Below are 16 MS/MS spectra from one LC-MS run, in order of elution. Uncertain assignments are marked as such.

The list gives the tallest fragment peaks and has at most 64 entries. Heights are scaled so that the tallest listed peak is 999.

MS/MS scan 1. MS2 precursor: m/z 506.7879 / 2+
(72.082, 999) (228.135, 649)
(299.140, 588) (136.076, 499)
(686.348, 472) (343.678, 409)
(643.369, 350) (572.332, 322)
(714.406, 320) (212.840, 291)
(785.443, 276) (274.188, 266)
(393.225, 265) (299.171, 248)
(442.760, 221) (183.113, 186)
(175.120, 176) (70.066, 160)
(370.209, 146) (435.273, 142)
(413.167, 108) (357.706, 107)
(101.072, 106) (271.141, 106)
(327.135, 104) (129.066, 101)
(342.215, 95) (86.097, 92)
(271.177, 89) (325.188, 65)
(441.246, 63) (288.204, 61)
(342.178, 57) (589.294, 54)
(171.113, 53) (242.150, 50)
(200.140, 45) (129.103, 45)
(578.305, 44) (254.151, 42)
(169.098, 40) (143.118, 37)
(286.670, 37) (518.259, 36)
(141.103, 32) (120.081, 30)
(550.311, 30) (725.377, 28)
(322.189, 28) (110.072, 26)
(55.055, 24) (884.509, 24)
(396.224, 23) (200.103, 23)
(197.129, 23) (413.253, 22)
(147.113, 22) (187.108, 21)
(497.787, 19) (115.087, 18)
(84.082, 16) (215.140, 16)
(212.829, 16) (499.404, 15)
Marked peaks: none
What it could be: no confident match
Neutral mass: 1011.561 Da

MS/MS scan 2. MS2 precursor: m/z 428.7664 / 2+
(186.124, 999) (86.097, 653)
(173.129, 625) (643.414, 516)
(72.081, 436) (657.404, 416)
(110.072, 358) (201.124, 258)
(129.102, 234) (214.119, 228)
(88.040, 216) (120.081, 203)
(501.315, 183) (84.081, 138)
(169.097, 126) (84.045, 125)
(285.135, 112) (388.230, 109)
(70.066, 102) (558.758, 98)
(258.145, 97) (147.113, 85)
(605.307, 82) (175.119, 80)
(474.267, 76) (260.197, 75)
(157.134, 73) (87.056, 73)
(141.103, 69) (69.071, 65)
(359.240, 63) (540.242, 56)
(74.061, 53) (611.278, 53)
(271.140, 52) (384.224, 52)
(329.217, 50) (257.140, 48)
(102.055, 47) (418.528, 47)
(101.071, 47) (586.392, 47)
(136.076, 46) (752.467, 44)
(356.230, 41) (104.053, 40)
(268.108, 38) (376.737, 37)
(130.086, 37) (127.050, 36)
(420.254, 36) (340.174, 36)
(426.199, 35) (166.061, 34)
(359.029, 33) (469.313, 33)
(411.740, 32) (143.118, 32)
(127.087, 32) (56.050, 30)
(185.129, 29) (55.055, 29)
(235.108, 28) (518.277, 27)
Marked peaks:
m/z 147.113: y1 +K
m/z 260.197: y2 +I
m/z 586.392: y6
m/z 643.414: y7 +G
m/z 214.119: b2 +NV
m/z 271.140: b3 +G
m/z 129.102: y1-H2O
m/z 130.086: y1-NH3
m/z 87.056: a1
m/z 186.124: a2
m/z 420.254: precursor-NH3^2+
m/z 72.081: imm V
m/z 84.081: imm K-NH3
m/z 86.097: imm L/I
What it could be:
1. NVGGVGIIK | 0.30
Neutral mass: 855.518 Da
Another precursor seems to contribute: TVGVIGVGR [z=2] - y1 175.119, b2 201.124, b3 258.145, y4 388.230, y5 501.315, y7 657.404

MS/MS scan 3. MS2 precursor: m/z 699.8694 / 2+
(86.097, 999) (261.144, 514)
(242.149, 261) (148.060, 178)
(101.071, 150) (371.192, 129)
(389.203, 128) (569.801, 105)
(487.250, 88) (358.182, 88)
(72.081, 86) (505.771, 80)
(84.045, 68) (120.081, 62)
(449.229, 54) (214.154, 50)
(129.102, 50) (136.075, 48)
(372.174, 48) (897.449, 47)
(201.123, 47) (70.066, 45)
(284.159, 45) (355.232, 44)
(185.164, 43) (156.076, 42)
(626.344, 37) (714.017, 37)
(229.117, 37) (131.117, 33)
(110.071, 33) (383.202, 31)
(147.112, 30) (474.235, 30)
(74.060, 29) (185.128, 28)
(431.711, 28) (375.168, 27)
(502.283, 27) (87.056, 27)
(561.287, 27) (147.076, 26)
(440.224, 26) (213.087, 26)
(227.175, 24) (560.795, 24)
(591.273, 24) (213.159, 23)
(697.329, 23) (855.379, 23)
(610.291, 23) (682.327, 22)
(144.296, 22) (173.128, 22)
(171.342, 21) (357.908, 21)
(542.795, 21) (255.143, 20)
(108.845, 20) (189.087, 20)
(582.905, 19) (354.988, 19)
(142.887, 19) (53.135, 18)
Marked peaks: none
What it could be: no reliable match
Neutral mass: 1397.724 Da

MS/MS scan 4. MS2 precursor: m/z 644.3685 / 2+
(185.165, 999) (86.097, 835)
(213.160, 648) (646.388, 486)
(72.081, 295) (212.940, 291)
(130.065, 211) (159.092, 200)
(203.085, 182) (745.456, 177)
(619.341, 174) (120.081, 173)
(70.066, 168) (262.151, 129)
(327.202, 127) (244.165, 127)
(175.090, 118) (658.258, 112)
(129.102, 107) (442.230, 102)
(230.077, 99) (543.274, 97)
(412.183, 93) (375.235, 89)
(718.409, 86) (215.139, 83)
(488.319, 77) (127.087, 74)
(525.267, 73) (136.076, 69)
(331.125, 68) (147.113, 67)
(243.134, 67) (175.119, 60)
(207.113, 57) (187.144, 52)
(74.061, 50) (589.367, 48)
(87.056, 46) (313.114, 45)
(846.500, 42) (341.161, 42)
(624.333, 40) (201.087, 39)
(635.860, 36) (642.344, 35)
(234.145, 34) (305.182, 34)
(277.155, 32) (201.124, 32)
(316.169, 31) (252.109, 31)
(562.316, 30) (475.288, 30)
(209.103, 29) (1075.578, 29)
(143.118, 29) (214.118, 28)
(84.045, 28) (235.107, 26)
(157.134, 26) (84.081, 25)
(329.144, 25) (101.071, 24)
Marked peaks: none
What it could be: unknown
Neutral mass: 1286.722 Da
A peptide near this m/z would explain some peaks: NHDYQPGWTLVGSGLASK [z=3] - y1 147.113, y2 234.145, b2 252.109, y3 305.182, y5 475.288, y6 562.316, y7 619.341, b5 658.258, y8 718.409

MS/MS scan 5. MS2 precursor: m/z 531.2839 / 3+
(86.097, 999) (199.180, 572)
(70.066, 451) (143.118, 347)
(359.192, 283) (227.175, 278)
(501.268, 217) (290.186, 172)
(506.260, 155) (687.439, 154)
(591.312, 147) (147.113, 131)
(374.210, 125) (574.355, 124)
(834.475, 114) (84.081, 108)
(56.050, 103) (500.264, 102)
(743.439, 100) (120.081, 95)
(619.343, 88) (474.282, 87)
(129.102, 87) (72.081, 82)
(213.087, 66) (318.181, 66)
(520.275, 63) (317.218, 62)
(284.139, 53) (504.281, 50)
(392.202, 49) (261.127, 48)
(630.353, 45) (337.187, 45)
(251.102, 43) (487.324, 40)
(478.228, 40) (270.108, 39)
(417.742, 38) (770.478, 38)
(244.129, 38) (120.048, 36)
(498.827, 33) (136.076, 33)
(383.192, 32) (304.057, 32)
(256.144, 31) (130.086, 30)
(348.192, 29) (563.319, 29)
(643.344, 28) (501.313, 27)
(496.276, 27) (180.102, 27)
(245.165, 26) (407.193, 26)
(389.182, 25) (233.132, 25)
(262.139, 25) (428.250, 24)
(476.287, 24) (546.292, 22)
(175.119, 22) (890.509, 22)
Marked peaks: none
What it could be: unassigned
Neutral mass: 1590.830 Da
A peptide near this m/z would explain some peaks: ILM[+15.9949]LSGIGIK [z=2] - y1 147.113, b2 227.175, y3 317.218, b3 374.210, y5 487.324, y6 574.355, y7 687.439, y8 834.475

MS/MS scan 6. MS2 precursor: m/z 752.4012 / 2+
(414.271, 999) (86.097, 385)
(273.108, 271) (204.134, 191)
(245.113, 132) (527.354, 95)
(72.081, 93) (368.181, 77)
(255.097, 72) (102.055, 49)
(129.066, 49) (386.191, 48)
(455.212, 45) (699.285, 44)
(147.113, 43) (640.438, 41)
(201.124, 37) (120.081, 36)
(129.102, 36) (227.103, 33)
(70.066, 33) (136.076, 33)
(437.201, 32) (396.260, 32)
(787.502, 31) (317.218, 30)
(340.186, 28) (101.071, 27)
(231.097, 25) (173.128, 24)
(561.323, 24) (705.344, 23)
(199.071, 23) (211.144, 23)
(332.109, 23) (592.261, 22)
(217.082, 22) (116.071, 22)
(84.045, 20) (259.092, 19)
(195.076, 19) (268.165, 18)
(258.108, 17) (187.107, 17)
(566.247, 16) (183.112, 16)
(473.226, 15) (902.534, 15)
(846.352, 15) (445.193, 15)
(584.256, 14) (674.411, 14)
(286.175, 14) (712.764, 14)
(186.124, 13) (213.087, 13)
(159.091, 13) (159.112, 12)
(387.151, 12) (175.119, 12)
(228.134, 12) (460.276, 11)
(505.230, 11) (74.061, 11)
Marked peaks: none
What it could be: no peptide assigned
Neutral mass: 1502.788 Da

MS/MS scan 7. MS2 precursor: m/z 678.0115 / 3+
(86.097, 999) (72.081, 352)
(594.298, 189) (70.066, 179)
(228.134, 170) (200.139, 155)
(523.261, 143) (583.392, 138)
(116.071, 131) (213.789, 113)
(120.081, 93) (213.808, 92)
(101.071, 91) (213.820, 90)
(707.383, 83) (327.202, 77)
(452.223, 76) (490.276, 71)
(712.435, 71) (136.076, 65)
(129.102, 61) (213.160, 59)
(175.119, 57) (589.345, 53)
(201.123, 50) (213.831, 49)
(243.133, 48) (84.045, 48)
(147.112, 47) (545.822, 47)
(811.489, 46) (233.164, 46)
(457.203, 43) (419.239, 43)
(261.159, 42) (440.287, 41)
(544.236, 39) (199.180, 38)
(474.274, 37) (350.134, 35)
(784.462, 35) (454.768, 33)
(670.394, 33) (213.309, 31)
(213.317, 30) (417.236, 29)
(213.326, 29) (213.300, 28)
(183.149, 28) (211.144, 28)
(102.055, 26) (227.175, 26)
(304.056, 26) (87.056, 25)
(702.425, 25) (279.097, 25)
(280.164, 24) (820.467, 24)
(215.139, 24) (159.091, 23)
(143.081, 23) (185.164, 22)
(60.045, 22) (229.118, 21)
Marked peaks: none
What it could be: unidentified
Neutral mass: 2031.013 Da

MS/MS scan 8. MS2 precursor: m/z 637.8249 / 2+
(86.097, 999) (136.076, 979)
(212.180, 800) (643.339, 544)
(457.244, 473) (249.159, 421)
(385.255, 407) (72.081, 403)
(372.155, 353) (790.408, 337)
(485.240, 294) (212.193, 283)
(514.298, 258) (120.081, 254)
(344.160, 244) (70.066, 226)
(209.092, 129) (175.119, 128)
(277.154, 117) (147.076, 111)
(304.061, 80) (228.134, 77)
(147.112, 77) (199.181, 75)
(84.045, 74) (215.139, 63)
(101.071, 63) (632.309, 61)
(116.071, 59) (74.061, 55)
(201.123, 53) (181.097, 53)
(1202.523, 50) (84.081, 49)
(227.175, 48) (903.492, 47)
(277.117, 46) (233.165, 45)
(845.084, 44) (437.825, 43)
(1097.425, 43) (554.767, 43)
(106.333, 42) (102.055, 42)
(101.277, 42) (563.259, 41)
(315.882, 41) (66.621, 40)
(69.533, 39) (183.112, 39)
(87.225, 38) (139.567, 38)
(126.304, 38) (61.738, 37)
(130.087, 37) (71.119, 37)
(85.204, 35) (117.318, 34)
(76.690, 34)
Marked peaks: none
What it could be: no confident match
Neutral mass: 1273.635 Da

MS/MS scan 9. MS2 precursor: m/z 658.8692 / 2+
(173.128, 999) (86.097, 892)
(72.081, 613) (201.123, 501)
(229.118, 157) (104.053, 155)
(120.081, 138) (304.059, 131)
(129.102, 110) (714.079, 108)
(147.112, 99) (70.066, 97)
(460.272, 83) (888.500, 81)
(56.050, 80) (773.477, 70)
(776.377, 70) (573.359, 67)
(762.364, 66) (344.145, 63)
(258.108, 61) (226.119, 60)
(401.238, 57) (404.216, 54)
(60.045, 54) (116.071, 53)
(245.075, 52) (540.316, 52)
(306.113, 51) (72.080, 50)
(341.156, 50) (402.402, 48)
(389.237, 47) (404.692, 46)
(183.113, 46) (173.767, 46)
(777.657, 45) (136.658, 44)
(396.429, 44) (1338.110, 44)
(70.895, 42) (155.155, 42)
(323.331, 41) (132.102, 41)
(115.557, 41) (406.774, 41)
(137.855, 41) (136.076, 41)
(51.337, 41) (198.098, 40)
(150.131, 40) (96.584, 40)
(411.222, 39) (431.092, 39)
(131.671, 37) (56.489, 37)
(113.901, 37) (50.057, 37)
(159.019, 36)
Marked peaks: none
What it could be: no peptide assigned
Neutral mass: 1315.724 Da

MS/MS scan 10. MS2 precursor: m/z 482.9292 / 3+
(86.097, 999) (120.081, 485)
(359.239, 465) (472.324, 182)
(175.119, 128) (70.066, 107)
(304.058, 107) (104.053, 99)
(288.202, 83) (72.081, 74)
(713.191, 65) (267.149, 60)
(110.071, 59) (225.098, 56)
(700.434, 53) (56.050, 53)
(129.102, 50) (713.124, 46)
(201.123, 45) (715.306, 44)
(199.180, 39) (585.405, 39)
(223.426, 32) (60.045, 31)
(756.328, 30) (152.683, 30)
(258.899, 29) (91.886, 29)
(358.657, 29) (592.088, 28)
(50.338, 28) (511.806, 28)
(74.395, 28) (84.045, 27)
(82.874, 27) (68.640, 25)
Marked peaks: none
What it could be: unassigned
Neutral mass: 1445.766 Da

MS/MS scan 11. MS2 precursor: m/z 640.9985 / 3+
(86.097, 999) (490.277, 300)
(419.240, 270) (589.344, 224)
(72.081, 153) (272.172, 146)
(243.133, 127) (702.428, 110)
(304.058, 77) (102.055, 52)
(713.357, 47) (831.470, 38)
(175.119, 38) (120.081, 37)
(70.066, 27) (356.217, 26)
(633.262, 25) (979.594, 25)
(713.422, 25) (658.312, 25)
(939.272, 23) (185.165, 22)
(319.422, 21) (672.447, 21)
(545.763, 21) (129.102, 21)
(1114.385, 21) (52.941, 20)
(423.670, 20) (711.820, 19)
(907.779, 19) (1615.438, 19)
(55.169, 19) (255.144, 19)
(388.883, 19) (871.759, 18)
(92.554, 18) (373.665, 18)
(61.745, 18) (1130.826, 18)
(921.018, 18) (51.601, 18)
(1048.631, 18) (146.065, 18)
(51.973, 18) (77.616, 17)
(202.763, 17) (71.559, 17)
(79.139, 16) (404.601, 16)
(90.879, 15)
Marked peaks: none
What it could be: unassigned
Neutral mass: 1919.974 Da

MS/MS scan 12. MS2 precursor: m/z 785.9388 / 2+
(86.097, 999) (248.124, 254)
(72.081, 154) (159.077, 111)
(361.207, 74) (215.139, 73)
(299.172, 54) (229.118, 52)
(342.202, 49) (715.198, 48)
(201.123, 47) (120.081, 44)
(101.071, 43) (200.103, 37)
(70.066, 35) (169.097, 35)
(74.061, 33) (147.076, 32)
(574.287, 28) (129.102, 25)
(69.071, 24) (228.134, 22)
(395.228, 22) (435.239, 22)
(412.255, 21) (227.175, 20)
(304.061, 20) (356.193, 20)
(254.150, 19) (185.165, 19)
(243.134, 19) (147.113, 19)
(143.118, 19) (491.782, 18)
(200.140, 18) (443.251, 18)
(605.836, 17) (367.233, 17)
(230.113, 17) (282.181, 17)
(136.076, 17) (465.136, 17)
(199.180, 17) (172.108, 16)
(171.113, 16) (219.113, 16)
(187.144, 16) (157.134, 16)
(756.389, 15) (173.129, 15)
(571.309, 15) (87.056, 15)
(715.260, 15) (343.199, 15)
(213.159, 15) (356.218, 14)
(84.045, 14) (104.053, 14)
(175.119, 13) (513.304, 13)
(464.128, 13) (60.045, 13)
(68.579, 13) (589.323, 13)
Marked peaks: none
What it could be: unknown
Neutral mass: 1569.863 Da

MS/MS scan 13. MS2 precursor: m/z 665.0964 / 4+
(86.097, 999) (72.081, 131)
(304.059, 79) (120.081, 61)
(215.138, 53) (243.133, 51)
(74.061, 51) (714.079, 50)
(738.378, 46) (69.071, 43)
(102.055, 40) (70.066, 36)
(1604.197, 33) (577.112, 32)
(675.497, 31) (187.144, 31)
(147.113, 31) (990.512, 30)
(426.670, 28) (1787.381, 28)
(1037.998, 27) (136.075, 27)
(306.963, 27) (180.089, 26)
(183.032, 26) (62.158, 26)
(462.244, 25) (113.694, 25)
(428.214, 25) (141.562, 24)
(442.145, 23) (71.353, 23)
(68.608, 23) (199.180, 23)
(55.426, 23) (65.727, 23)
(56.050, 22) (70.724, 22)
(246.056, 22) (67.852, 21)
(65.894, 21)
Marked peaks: none
What it could be: unidentified
Neutral mass: 2656.356 Da

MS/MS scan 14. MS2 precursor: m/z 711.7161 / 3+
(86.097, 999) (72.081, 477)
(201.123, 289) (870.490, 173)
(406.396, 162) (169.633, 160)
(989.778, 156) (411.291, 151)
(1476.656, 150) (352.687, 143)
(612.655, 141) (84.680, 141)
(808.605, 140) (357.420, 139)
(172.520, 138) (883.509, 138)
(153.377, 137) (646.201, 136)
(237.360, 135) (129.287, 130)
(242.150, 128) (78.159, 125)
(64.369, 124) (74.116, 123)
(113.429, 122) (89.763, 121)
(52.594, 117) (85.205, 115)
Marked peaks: none
What it could be: no reliable match
Neutral mass: 2132.126 Da

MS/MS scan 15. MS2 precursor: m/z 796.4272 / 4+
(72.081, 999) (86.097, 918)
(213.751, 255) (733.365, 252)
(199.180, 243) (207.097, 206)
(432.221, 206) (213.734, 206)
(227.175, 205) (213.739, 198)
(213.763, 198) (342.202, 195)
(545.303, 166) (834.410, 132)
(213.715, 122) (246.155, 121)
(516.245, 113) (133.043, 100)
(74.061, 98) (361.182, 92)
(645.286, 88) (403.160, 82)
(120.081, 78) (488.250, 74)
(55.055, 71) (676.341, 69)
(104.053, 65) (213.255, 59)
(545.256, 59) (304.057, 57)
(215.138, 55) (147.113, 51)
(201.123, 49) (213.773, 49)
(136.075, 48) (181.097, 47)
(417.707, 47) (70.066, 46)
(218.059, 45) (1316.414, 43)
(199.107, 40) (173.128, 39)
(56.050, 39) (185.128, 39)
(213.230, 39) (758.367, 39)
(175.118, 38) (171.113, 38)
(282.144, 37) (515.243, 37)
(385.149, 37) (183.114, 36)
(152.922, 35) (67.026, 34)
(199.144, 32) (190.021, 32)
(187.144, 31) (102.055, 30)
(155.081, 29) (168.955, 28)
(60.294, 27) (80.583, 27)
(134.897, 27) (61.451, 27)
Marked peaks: none
What it could be: unassigned
Neutral mass: 3181.680 Da
A peptide near this m/z would explain some peaks: LLDPETITHLFQITPTIGC[+57.0215]VVTGMIADAR [z=4] - y1 175.118, b2 227.175, y2 246.155, b3 342.202, y3 361.182, y4 432.221, y5 545.303, y6 676.341, y7 733.365, y8 834.410

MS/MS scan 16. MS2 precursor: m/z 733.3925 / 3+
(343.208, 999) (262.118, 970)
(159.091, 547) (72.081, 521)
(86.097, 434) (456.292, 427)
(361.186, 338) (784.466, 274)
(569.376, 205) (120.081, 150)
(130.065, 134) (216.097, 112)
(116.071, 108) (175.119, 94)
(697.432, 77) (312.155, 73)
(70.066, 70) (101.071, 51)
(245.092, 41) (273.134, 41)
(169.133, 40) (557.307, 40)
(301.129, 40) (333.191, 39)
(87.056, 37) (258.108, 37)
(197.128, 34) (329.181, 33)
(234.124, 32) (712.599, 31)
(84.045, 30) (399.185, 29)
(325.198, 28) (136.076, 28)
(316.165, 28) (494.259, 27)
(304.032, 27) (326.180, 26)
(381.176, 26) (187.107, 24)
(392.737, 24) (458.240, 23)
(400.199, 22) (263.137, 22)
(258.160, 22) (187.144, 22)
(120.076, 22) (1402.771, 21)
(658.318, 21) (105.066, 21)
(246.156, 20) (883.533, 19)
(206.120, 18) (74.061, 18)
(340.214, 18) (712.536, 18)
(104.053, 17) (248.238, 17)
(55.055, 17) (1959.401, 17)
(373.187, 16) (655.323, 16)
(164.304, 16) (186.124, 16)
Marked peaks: none
What it could be: unassigned
Neutral mass: 2197.156 Da

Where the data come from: Source species: Cryptococcus neoformans VNI. The study asks how combined iron and copper exposure changes the cytoplasmic proteome of two clinical isolates of Cryptococcus neoformans var. grubii VNI with high and low pathogenicity. Each isolate was grown in minimal medium with or without 50 µM iron plus 500 µM copper, in four biological replicates, and the conditions were compared by label-free quantitative proteomics. Conditions of this sample: strain: clinical isolate 2807 (VNI); material: cytoplasmic protein extract of yeast cells; medium: minimal medium. Peptides were produced with trypsin as the protease. The instrument in this experiment was Q Exactive HF.